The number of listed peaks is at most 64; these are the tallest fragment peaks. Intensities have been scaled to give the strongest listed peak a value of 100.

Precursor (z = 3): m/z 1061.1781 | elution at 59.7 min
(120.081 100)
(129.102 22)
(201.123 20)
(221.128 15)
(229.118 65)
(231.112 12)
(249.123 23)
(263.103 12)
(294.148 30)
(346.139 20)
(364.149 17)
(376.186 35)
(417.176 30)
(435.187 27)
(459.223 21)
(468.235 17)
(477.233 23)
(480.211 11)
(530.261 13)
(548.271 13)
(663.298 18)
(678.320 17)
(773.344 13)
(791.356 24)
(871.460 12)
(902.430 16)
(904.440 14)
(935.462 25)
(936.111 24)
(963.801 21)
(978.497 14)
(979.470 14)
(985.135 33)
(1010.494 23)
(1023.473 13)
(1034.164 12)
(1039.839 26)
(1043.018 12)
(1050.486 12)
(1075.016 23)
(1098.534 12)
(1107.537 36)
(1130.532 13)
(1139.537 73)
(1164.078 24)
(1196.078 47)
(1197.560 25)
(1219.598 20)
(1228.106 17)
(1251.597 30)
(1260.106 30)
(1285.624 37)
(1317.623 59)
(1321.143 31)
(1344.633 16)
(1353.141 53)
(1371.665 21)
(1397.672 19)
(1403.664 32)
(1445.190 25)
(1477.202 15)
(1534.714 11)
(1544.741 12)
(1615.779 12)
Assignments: 120.081 -> Imm-F, 1139.537 -> y19++, 229.118 -> b2, 1317.623 -> y22++, 1353.141 -> y23++, 1196.078 -> y20++, 1285.624 -> y22-CH4SO++, 1107.537 -> y19-CH4SO++, 376.186 -> b3, 985.135 -> y25+++, 1403.664 -> y24++, 1321.143 -> y23-CH4SO++, 1251.597 -> y21-NH3++, 1260.106 -> y21++, 294.148 -> y2, 435.187 -> int. DFTA, 1039.839 -> parent-CH4SO+++, 1197.560 -> y10, 1445.190 -> y25-CH4SO++, 935.462 -> y8, 1164.078 -> y20-CH4SO++, 791.356 -> b7, 936.111 -> y24+++, 1010.494 -> y17++, 1075.016 -> y18++, 477.233 -> b4, 249.123 -> int. FT, 129.102 -> y1-H2O, 459.223 -> b4-H2O, 1371.665 -> y24-CH4SO++, 201.123 -> a2, 346.139 -> int. DFT-H2O, 1397.672 -> y12, 663.298 -> b6, 468.235 -> y8++, 1228.106 -> y21-CH4SO++, 364.149 -> int. DFT, 1344.633 -> y23-NH3++, 221.128 -> int. FT-CO, 1477.202 -> y25++, 904.440 -> b8, 978.497 -> y17-CH4SO++, 773.344 -> b7-H2O, 530.261 -> b5-H2O, 548.271 -> b5, 1130.532 -> y19-H2O++, 1023.473 -> y26+++, 871.460 -> y8-CH4SO, 263.103 -> int. DF, 1050.486 -> y9, 1544.741 -> y13, 231.112 -> int. FT-H2O, 1043.018 -> y18-CH4SO++, 1615.779 -> y14, 480.211 -> y4, 1534.714 -> y26++
Assignment: IDFTADQIEEFKEAFSLFDRTPTGEM(+15.99)K
Probability correct: 0.99
Modifications: oxidation on M26
Precursor mass error: +5.1 ppm
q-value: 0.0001
Protein match: Myosin light chain 4 (MYL4, P12829)
Location: 46-72

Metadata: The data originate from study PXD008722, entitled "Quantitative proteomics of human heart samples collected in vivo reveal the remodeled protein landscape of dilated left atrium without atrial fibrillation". Source organism: Homo sapiens. The sample: material: right atrium biopsy; clinical group: mitral valve regurgitation; fraction: 4. The proteins were cleaved with trypsin. Acquisition: HCD on Q Exactive.